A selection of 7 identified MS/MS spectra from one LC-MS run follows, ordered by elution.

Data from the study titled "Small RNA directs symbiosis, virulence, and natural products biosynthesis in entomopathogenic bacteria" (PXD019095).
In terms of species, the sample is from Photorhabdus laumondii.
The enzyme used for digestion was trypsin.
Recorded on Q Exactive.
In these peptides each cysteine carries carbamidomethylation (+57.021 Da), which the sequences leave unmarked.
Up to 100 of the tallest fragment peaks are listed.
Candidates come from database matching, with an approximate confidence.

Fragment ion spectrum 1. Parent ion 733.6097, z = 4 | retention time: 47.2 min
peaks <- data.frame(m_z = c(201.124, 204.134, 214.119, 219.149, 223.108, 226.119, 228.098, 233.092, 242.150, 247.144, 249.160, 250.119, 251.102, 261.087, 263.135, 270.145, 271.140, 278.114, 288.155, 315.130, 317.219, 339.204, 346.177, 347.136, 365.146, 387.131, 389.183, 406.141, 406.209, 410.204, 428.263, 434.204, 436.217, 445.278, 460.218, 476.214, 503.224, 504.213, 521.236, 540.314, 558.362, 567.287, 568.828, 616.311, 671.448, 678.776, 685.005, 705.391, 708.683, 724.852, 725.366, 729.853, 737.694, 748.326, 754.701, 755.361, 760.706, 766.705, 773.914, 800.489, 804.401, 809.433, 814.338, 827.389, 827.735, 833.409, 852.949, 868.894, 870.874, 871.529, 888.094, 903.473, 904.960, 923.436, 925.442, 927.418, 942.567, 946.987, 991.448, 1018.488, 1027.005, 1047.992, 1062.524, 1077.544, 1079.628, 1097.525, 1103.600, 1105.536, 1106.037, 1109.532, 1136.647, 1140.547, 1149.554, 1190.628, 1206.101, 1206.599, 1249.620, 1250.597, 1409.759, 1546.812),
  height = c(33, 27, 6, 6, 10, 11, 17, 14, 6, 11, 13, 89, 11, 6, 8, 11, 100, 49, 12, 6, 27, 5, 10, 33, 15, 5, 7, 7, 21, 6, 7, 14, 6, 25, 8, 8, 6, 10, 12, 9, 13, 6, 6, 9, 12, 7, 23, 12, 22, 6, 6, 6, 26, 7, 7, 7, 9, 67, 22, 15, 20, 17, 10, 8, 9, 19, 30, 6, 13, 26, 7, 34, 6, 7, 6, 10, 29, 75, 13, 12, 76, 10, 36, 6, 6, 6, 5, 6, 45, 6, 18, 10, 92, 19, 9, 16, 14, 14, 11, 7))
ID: GVNYSISSACSTSAHCIGHAAELIQLGK [99%]
Peaks accounted for: int. SI = 201.12; y2 = 204.13; int. VN = 214.12; int. YS-CO = 223.11; int. YS-H2O = 233.09; int. IQ = 242.15; int. NY-CO = 250.12; int. YS = 251.10; int. SIS-H2O = 270.15; b3 = 271.14; int. NY = 278.11; int. SIS = 288.16; y3 = 317.22; int. NYS-H2O = 347.14; int. NYS = 365.15; int. SSAC = 406.14; a4 = 406.21; b4 = 434.20; y4 = 445.28; b5-H2O = 503.22; b5-NH3 = 504.21; b5 = 521.24; y10 2+ = 540.31; y5 = 558.36; y11 2+ = 568.83; b6-H2O = 616.31; y6 = 671.45; y19 3+ = 685.01; y20 3+ = 708.68; y21 3+ = 737.69; y22 3+ = 766.71; y14 2+ = 773.91; y7 = 800.49; y23 3+ = 804.40; y15 2+ = 809.43; y24 3+ = 833.41; y16 2+ = 852.95; y8 = 871.53; y17 2+ = 903.47; y9 = 942.57; y18 2+ = 946.99; y19-NH3 2+ = 1018.49; y19 2+ = 1027.01; y20 2+ = 1062.52; y10 = 1079.63; y21-NH3 2+ = 1097.53; y21 2+ = 1106.04; y11 = 1136.65; y22-H2O 2+ = 1140.55; y22 2+ = 1149.55; y23 2+ = 1206.10; y23 2+ 13C = 1206.60; y24 2+ = 1249.62; y13 = 1409.76; y14 = 1546.81

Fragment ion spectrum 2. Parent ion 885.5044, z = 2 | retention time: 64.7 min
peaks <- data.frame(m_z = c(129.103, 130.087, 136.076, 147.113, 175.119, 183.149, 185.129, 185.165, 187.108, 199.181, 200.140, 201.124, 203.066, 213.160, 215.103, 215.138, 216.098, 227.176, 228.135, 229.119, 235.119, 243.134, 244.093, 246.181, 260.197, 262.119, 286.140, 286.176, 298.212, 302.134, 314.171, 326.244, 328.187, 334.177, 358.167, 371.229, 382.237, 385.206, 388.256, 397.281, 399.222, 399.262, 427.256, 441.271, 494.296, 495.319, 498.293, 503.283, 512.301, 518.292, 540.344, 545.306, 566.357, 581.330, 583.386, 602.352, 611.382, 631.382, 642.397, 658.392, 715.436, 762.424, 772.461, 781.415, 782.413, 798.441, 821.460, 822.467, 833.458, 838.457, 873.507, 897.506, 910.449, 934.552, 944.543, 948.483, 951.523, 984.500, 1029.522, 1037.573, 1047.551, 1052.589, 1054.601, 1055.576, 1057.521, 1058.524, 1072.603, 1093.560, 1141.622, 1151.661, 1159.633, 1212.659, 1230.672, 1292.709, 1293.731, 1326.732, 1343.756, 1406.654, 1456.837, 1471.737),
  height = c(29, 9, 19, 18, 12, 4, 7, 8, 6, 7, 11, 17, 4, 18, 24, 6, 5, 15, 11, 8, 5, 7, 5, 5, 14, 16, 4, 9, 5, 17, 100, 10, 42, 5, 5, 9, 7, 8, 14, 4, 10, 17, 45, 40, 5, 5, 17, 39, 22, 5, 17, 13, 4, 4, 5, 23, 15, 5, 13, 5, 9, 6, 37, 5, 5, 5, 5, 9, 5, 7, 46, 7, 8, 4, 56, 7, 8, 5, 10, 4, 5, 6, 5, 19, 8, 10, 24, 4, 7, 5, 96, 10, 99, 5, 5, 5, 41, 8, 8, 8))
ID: VDVLLASQATGLVDQLK [99%]
Peaks accounted for: y1-H2O = 129.10; y1-NH3 = 130.09; y1 = 147.11; int. LA = 185.13; int. VL-CO = 185.17; a2 = 187.11; int. LL-CO = 199.18; int. VL = 213.16; b2 = 215.10; int. SQ = 216.10; int. LL = 227.18; int. DQ = 244.09; y2 = 260.20; a3 = 286.18; int. LLA = 298.21; b3 = 314.17; int. VLL = 326.24; int. DVL = 328.19; int. ASQA = 358.17; y3-NH3 = 371.23; int. GLVD = 385.21; y3 = 388.26; int. VLLA = 397.28; a4 = 399.26; b4 = 427.26; int. DVLL = 441.27; y4 = 503.28; b5 = 540.34; a6 = 583.39; y5 = 602.35; b6 = 611.38; y6 = 715.44; y7 = 772.46; y8 = 873.51; b9 = 897.51; y9 = 944.54; b11-H2O = 1037.57; y10-H2O = 1054.60; b11 = 1055.58; y10 = 1072.60; y11-H2O = 1141.62; y11 = 1159.63; y12-H2O = 1212.66; y12 = 1230.67; y13-NH3 = 1326.73; y13 = 1343.76; y14 = 1456.84

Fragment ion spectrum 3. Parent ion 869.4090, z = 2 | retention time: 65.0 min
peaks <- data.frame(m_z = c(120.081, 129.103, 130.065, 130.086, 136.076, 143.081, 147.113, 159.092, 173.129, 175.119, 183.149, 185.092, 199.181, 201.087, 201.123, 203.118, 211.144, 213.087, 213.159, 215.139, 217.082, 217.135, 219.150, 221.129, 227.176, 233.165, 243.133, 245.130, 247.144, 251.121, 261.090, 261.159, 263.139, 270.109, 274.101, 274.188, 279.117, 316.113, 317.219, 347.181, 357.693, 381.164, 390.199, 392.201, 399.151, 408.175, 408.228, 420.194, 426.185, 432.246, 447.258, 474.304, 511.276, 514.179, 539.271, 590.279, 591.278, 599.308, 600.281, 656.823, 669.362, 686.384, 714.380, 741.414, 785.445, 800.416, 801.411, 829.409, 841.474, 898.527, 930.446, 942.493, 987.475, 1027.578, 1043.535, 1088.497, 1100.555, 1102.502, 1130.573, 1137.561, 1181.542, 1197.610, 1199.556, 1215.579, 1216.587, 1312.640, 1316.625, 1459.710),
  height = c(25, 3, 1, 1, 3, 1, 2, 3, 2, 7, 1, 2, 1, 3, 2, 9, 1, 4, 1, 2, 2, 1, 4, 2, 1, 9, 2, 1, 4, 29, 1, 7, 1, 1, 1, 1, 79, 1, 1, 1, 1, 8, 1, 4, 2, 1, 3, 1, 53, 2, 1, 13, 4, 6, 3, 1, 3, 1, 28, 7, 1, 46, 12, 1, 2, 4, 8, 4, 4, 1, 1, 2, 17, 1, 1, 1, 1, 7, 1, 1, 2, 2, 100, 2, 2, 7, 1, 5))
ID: FMFLPDGEDPDSLVR [99%]
Peaks accounted for: F immonium = 120.08; int. SL-CO = 173.13; y1 = 175.12; int. LP-CO = 183.15; int. PD-CO = 185.09; int. SL = 201.12; int. LP = 211.14; int. PD = 213.09; int. LV = 213.16; int. FL-CO = 233.17; a2 = 251.12; int. FL = 261.16; int. PDG = 270.11; y2 = 274.19; b2 = 279.12; y7-H2O 2+ = 392.20; int. PDGE = 399.15; b3-H2O = 408.18; b3 = 426.19; y4 = 474.30; a4 = 511.28; int. PDGED = 514.18; b4 = 539.27; y11-H2O 2+ = 591.28; y11 2+ = 600.28; y12 2+ = 656.82; y6-NH3 = 669.36; y6 = 686.38; y7 = 801.41; y8 = 930.45; y9 = 987.48; y10 = 1102.50; y11-H2O = 1181.54; y11 = 1199.56; y12 = 1312.64; y13 = 1459.71

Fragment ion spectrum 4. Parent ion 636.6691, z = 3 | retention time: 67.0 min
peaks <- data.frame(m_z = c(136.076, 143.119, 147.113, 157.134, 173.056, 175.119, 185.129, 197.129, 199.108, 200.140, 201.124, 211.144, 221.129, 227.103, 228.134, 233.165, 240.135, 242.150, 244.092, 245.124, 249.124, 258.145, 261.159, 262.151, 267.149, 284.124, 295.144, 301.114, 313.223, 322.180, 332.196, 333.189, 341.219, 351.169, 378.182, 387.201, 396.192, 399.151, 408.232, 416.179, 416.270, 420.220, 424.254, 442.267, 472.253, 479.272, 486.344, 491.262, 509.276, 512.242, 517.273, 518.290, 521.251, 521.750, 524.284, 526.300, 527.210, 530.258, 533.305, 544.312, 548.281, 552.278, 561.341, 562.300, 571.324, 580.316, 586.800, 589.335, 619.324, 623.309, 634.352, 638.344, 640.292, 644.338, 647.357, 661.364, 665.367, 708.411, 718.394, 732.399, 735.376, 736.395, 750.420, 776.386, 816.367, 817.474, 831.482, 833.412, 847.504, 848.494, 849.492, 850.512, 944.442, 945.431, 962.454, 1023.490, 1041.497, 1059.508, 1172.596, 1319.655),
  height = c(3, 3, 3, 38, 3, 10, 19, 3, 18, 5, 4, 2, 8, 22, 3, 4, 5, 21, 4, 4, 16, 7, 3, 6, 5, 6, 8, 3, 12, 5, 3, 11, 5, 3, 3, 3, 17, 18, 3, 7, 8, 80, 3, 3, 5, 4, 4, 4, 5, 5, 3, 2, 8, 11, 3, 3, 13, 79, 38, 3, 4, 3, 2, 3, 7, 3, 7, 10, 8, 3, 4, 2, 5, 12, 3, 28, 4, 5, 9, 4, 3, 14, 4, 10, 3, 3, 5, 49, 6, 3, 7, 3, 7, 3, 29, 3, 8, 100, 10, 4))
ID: ALGVTFFLPEGDQISASR [99%]
Peaks accounted for: a2 = 157.13; int. GD = 173.06; y1 = 175.12; b2 = 185.13; int. PE-CO = 199.11; int. VT = 201.12; int. LP = 211.14; int. TF-CO = 221.13; int. PE = 227.10; int. FL-CO = 233.17; int. GVT-H2O = 240.14; b3 = 242.15; int. DQ = 244.09; y2-NH3 = 245.12; int. TF = 249.12; int. GVT = 258.15; int. FL = 261.16; y2 = 262.15; int. FF-CO = 267.15; int. PEG = 284.12; int. FF = 295.14; int. GDQ = 301.11; a4 = 313.22; y6-H2O 2+ = 322.18; y3 = 333.19; b4 = 341.22; int. TFF-H2O = 378.18; int. TFF = 396.19; int. PEGD = 399.15; int. FFL = 408.23; y4 = 420.22; b5-H2O = 424.25; b5 = 442.27; int. TFFL = 509.28; y10-H2O 2+ = 521.25; y10-NH3 2+ = 521.75; int. PEGDQ = 527.21; y10 2+ = 530.26; y5 = 533.31; a6 = 561.34; b6-H2O = 571.32; y11 2+ = 586.80; b6 = 589.34; int. PEGDQI = 640.29; y6-NH3 = 644.34; y6 = 661.36; b7-H2O = 718.39; y7 = 776.39; b8-H2O = 831.48; y8 = 833.41; b8 = 849.49; y9-H2O = 944.44; y9-NH3 = 945.43; y9 = 962.45; y10-H2O = 1041.50; y10 = 1059.51; y11 = 1172.60; y12 = 1319.66

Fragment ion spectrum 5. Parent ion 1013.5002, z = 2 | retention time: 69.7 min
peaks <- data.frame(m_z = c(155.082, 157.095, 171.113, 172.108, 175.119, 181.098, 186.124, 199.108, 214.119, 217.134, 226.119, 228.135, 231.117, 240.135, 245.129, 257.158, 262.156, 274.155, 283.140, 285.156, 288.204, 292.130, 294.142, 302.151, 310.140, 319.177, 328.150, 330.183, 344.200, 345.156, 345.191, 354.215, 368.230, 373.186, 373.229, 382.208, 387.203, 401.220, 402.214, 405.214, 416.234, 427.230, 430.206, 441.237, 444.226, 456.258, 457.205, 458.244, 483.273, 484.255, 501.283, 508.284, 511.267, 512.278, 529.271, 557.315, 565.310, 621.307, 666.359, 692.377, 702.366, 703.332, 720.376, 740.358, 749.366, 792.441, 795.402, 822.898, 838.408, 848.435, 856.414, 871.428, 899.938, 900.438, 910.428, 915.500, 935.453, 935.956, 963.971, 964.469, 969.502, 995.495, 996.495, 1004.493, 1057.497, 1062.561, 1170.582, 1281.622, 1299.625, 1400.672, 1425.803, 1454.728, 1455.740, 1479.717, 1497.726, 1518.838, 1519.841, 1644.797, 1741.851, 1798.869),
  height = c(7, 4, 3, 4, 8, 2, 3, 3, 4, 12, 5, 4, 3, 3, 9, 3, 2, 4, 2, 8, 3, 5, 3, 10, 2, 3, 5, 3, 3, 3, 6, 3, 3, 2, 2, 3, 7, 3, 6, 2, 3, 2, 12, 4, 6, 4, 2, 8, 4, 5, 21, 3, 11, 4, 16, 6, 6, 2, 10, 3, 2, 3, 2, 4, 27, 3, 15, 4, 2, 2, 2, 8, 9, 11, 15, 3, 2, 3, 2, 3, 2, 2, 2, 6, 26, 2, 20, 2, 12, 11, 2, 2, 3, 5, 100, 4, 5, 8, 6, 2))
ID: VGAGPFPTELFDETGGYLR [99%]
Peaks accounted for: int. GP = 155.08; b2 = 157.10; int. PT-CO = 171.11; y1 = 175.12; int. PT-H2O = 181.10; int. PT = 199.11; int. PF-CO = 217.13; int. AGP = 226.12; b3 = 228.14; int. PF = 245.13; a4 = 257.16; int. GAGP = 283.14; b4 = 285.16; y2 = 288.20; int. GPF = 302.15; int. PTE-H2O = 310.14; int. PTE = 328.15; a5 = 354.22; int. AGPF = 373.19; b5 = 382.21; int. PTEL = 441.24; y4 = 508.28; b6-H2O = 511.27; b6-H2O 13C = 512.28; y5 = 565.31; y6 = 666.36; int. PTELFD = 703.33; y13-H2O 2+ = 740.36; y13 2+ = 749.37; y7 = 795.40; y14 2+ = 822.90; b9-H2O = 838.41; b9 = 856.41; y15 2+ = 871.43; y16 2+ = 899.94; y16 2+ 13C = 900.44; y8 = 910.43; y17 2+ = 935.45; y17 2+ 13C = 935.96; y18 2+ = 963.97; y18 2+ 13C = 964.47; b10 = 969.50; p-H2O 2+ = 1004.49; y9 = 1057.50; y10 = 1170.58; y11-H2O = 1281.62; y11 = 1299.63; y12 = 1400.67; y13-H2O = 1479.72; y13 = 1497.73; y14 = 1644.80; y15 = 1741.85; y16 = 1798.87

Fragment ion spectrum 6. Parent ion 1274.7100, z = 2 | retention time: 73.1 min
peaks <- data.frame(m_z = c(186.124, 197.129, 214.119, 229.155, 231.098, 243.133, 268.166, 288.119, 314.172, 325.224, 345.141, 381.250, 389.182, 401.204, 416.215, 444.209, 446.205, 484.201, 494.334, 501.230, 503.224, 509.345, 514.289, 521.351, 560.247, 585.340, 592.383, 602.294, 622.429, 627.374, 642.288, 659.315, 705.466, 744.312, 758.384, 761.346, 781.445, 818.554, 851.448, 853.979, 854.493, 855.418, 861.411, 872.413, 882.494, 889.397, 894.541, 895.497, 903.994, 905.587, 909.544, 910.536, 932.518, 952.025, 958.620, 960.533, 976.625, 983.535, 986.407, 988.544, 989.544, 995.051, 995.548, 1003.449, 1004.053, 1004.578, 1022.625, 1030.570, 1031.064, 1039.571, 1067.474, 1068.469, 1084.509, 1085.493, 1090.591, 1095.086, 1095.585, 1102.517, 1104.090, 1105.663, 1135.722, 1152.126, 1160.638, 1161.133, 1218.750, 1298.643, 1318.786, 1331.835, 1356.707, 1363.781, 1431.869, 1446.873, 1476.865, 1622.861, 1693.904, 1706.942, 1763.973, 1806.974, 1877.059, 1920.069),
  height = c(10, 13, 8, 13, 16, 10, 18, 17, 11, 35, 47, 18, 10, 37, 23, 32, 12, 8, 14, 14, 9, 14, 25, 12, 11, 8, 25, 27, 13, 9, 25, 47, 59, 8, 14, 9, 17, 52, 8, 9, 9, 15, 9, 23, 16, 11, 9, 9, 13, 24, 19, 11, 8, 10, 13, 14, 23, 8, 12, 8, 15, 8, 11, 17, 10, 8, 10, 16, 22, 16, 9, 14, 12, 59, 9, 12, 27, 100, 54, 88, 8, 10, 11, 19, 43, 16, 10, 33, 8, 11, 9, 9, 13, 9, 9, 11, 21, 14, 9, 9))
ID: TENVGPYQNVPVKPVAILSAEIIP [99%]
Peaks accounted for: int. NV-CO = 186.12; int. VP = 197.13; int. NV = 214.12; y2 = 229.16; b2 = 231.10; int. EI = 243.13; int. PVA = 268.17; int. SAE = 288.12; int. AEI = 314.17; int. PVK = 325.22; b3 = 345.14; int. PVAI = 381.25; int. PYQ = 389.18; int. LSAE = 401.20; a4 = 416.22; b4 = 444.21; int. GPYQ = 446.21; b5-NH3 = 484.20; int. PVAIL = 494.33; b5 = 501.23; int. PYQN = 503.22; int. PVKPV = 521.35; int. PVKPVA = 592.38; int. PYQNV = 602.29; b7-NH3 = 744.31; b7 = 761.35; a8 = 861.41; b8 = 889.40; y17 2+ = 894.54; b17 2+ = 903.99; b18-NH3 2+ = 952.03; b18 2+ = 960.53; b19-H2O 2+ = 995.05; b19-NH3 2+ = 995.55; b9 = 1003.45; b19 2+ = 1004.05; b20-H2O 2+ = 1030.57; b20-NH3 2+ = 1031.06; b20 2+ = 1039.57; b10-H2O = 1084.51; b10-NH3 = 1085.49; b21-H2O 2+ = 1095.09; b21-NH3 2+ = 1095.59; b10 = 1102.52; b21 2+ = 1104.09; b22-NH3 2+ = 1152.13; b22 2+ = 1160.64; b22 2+ 13C = 1161.13; b12 = 1298.64; y13-H2O = 1331.84; b15 = 1622.86; b16 = 1693.90; b17 = 1806.97; b18 = 1920.07

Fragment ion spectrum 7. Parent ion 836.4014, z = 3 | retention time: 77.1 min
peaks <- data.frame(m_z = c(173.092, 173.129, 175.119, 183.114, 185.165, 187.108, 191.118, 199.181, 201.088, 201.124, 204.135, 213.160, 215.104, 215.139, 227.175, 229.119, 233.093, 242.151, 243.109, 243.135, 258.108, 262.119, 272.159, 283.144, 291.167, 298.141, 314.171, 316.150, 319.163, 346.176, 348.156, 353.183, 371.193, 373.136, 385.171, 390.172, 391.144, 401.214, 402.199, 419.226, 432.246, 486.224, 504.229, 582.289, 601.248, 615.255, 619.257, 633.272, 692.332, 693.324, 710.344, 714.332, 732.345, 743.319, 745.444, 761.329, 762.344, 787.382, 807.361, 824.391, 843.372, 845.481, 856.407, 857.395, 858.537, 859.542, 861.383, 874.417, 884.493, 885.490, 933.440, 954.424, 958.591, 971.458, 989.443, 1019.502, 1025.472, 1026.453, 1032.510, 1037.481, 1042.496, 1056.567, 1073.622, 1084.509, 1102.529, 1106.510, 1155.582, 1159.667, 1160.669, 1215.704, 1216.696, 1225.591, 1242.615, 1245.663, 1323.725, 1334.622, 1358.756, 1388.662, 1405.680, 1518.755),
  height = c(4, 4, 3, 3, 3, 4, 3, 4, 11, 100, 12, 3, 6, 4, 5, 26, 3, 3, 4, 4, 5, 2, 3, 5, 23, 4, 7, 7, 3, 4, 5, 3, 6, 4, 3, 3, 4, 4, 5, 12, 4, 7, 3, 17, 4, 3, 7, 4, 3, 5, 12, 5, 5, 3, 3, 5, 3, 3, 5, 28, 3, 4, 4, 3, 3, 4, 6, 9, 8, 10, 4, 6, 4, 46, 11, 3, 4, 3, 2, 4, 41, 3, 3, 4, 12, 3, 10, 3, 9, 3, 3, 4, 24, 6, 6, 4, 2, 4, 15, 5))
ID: DISSDTLEQLYSLAFNQYQSGK [99%]
Peaks accounted for: y2-NH3 = 187.11; a2 = 201.12; y2 = 204.14; int. TL = 215.14; b2 = 229.12; int. QL = 242.15; int. NQ = 243.11; int. LE = 243.14; int. EQ = 258.11; int. FN = 262.12; int. SLA = 272.16; y3 = 291.17; b3-H2O = 298.14; b3 = 316.15; int. LEQ-H2O = 353.18; int. LEQ = 371.19; b4-H2O = 385.17; int. FNQ = 390.17; int. SSDT = 391.14; y4-H2O = 401.21; y4-NH3 = 402.20; y4 = 419.23; y5 = 582.29; b6-H2O = 601.25; b6 = 619.26; y6-H2O = 692.33; y6-NH3 = 693.32; y6 = 710.34; b7-H2O = 714.33; b7 = 732.35; y7-NH3 = 807.36; y7 = 824.39; b8-H2O = 843.37; b8 = 861.38; y8-NH3 = 954.42; y8 = 971.46; b9 = 989.44; y9-NH3 = 1025.47; y9 = 1042.50; b10-H2O = 1084.51; b10 = 1102.53; y10 = 1155.58; y11-NH3 = 1225.59; y11 = 1242.62; b12-H2O = 1334.62; y12 = 1405.68; y13 = 1518.76
Probable second peptide in the scan: AEFYSDVLTLVIDGK (2+), giving b2 = 201.09; y3 = 319.16; b3 = 348.16; y4 = 432.25; y7 = 745.44; y8 = 858.54; y11 = 1159.67